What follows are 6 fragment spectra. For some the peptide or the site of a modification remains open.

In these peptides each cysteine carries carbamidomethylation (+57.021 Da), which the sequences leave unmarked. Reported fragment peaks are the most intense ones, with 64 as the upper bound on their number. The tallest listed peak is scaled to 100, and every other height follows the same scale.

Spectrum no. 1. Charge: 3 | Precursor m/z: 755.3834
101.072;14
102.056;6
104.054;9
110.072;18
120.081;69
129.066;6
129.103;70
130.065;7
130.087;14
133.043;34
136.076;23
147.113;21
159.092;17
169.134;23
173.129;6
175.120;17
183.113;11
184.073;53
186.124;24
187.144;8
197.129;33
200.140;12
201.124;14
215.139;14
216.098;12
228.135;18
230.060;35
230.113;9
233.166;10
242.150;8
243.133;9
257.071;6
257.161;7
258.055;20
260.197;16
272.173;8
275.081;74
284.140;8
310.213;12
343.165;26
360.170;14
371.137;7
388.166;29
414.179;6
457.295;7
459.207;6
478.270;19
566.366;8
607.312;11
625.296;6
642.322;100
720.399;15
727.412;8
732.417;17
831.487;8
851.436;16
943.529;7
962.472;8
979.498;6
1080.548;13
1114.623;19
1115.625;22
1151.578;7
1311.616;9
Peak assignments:
147.113	y1 +K
260.197	y2 +I
478.270	y4 +SM
607.312	y5 +E
720.399	y6 +L
851.436	y7 +M
979.498	y8 +Q
1080.548	y9 +T
1151.578	y10 +A
1311.616	y11 +C
275.081	b2 +CN
388.166	b3 +I
459.207	b4 +A
129.103	y1-18
130.087	y1-17
962.472	y8-17
257.071	b2-18
258.055	b2-17
371.137	b3-17
133.043	a1
360.170	a3
242.150	int IAG
257.161	int AGK
310.213	int PVI
101.072	immonium Q
102.056	immonium E
104.054	immonium M
Call: CNIAGKPVICATQMLESMIK [confident]
Theoretical neutral mass: 2263.1197 Da | Error: +3.8 ppm | Bonds covered: 13 of 19 | Taxon: Neurospora crassa | Termini: one end was not made by the enzyme | Residues the ladder does not order: C1-N2, G5-I9, S17-M18

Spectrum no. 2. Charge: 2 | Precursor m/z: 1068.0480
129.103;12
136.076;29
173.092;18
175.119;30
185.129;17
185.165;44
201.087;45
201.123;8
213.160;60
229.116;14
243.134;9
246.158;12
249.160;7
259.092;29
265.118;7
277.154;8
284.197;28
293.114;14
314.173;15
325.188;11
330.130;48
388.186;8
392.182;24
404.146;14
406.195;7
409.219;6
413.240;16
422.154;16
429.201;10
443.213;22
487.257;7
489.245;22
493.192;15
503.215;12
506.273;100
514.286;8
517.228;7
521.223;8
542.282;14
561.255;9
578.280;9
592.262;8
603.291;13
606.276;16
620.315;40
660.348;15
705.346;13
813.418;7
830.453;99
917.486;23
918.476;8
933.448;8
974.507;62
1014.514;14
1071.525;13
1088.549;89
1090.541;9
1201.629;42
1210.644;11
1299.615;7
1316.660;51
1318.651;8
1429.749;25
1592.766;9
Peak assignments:
175.119	y1 +R
246.158	y2 +A
409.219	y3 +Y
506.273	y4 +P
620.315	y5 +N
830.453	y7 +PI
917.486	y8 +S
974.507	y9 +G
1088.549	y10 +N
1201.629	y11 +I
1316.660	y12 +D
1429.749	y13 +L
213.160	b2 +VL
284.197	b3 +A
413.240	b4 +E
542.282	b5 +E
705.346	b6 +Y
489.245	y4-17
603.291	y5-17
813.418	y7-17
1071.525	y10-17
185.165	a2
514.286	a5
173.092	int AE-28
185.129	int LA
201.087	int AE
249.160	int YL-28
259.092	int EE
265.118	int EY-28
277.154	int YL
293.114	int EY
314.173	int LAE
325.188	int PIN
330.130	int AEE
388.186	int EYL-18
392.182	int YLD
404.146	int EEY-18
406.195	int EYL
422.154	int EEY
443.213	int LAEE
493.192	int AEEY
521.223	int EYLD
136.076	immonium Y
Call: VLAEEYLDINGSPINPYAR picked at isotope +1 [confident]
Theoretical neutral mass: 2133.0742 Da | Bonds covered: 16 of 18 | Taxon: Neurospora crassa | Residues the ladder does not order: V1-L2, P13-I14

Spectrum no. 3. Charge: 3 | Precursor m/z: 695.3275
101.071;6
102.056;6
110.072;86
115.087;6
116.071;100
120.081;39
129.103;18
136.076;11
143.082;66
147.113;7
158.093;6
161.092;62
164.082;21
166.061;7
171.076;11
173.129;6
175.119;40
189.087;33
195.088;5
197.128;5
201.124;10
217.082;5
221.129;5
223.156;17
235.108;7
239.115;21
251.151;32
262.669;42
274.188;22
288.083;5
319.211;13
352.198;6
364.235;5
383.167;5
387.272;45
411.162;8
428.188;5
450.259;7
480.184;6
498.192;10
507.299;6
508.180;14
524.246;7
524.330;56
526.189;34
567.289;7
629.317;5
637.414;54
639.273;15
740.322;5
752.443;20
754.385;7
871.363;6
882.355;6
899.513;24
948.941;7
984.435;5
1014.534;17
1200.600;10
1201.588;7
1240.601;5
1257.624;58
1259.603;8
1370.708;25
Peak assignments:
175.119	y1 +R
274.188	y2 +V
387.272	y3 +L
524.330	y4 +H
262.669	y4^2
637.414	y5 +I
319.211	y5^2
752.443	y6 +D
899.513	y7 +F
450.259	y7^2
1014.534	y8 +D
1200.600	y10 +GE
1257.624	y11 +G
629.317	y11^2
1370.708	y12 +L
754.385	y13^2 +H
189.087	b2 +ST
158.093	y1-17
507.299	y4-17
1240.601	y11-17
171.076	b2-18
161.092	a2
217.082	int TN(deam)
223.156	int HL-28
239.115	int TH
251.151	int HL
288.083	int N(deam)GD
352.198	int THL
364.235	int IHL
411.162	int GDTH
102.056	immonium E
110.072	immonium H
120.081	immonium F
Call: STN(deam)GDTHLGGEDFDIHLVR [probable]
Theoretical neutral mass: 2082.9607 Da | Error: +0.0 ppm | Bonds covered: 13 of 18 | Taxon: Neurospora crassa | Residues the ladder does not order: S1-T2, N3-T6, G10-E11

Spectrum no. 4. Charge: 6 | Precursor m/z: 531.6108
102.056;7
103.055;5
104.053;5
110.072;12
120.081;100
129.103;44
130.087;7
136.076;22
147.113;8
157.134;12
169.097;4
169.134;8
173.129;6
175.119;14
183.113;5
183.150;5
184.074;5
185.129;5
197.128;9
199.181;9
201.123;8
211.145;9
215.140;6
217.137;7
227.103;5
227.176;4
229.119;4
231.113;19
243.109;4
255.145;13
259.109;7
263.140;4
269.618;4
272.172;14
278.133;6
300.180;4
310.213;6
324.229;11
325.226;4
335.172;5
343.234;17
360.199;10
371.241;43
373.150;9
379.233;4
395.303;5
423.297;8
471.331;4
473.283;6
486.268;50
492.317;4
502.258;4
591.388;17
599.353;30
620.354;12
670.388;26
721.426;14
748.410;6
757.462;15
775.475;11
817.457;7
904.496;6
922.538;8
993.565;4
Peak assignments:
147.113	y1 +K
343.234	y3 +PV
471.331	y4 +K
721.426	y6 +SY
129.103	y1-18
130.087	y1-17
325.226	y3-18
904.496	y8-17
259.109	b2-18
373.150	b3-18
102.056	a1
104.053	immonium M
110.072	immonium H
120.081	immonium F
136.076	immonium Y
Call: EFNQVEIKPEMVGHYLAEFSISYKPVK picked at isotope +2 [possible]

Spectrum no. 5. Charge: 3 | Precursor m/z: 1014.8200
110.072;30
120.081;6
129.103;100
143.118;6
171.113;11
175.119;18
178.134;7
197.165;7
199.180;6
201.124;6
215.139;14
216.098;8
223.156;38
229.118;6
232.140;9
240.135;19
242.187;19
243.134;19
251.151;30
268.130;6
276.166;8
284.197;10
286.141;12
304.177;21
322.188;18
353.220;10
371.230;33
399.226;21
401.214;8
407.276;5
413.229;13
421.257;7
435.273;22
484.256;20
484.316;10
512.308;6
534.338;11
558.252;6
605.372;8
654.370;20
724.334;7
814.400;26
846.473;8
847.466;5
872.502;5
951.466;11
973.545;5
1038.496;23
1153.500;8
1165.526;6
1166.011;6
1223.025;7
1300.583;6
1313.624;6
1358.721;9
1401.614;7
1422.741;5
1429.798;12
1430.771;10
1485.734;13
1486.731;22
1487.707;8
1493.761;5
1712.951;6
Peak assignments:
175.119	y1 +R
276.166	y2 +T
413.229	y3 +H
484.256	y4 +A
654.370	y6 +GI
814.400	y7 +C
951.466	y8 +H
1038.496	y9 +S
1153.500	y10 +D
1300.583	y11 +F
1401.614	y12 +T
1165.526	y20^2
1223.025	y21^2 +D
242.187	b2 +LK
371.230	b3 +E
484.316	b4 +L
353.220	b3-18
1493.761	b13-18
322.188	int IAH
110.072	immonium H
120.081	immonium F
Call: LKELIDSQNLDLEETFDSHCGIAHTR picked at isotope +1 [likely]; LKELIDSQN(deam)LDLEETFDSHCGIAHTR [unlikely]; LKELIDSQ(deam)NLDLEETFDSHCGIAHTR [unlikely]
Deamidation and a 13C precursor both add about 1 Da.
Taxon: Neurospora crassa

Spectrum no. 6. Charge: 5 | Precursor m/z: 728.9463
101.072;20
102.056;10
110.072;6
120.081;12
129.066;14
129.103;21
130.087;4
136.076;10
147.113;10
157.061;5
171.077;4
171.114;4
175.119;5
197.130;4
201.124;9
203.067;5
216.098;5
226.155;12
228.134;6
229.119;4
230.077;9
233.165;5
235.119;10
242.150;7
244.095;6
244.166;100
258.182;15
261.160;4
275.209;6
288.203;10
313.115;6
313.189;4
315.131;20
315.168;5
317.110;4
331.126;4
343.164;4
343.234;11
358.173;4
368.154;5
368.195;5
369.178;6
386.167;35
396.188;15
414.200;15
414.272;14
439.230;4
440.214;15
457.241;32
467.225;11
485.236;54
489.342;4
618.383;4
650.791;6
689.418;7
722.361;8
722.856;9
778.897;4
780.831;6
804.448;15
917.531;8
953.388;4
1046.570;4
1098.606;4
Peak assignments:
147.113	y1 +K
275.209	y2 +K
489.342	y4 +TL
618.383	y5 +E
689.418	y6 +A
804.448	y7 +D
917.531	y8 +L
1046.570	y9 +E
129.066	b2 +GA
216.098	b3 +S
331.126	b4 +D
129.103	y1-18
130.087	y1-17
258.182	y2-17
313.115	b4-18
101.072	a2
228.134	int GGI
230.077	int DGG
317.110	int SDGG
343.164	int DGGI
343.234	int TLK
102.056	immonium E
110.072	immonium H
120.081	immonium F
136.076	immonium Y
Call: GASDGGIFIPHSENRFPGYDMESEELDAETLKK picked at isotope +1 [probable]; GASDGGIFIPHSEN(deam)RFPGYDMESEELDAETLKK [unlikely]
Deamidation and a 13C precursor both add about 1 Da.
Theoretical neutral mass: 3638.6835 Da | Bonds covered: 11 of 32 | Taxon: Neurospora crassa | Residues the ladder does not order: G1-A2, G5-E24, T30-L31

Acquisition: Organism of origin: Neurospora crassa. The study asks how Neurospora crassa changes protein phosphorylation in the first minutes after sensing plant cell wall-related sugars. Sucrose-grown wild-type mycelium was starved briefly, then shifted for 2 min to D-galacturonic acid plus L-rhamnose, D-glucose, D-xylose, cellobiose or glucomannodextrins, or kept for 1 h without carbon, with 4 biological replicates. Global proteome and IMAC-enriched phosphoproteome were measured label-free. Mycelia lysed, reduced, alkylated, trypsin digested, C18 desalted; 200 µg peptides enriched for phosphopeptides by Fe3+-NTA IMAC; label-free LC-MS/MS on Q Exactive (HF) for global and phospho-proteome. Sample conditions: strain: FGSC 2489; genotype: wild type; medium: Vogel's salts, pre-grown on 2% sucrose; treatment: D-galacturonic acid + L-rhamnose; dose: 1 mM each; time: 2 minute. Enzyme used for proteolysis: trypsin.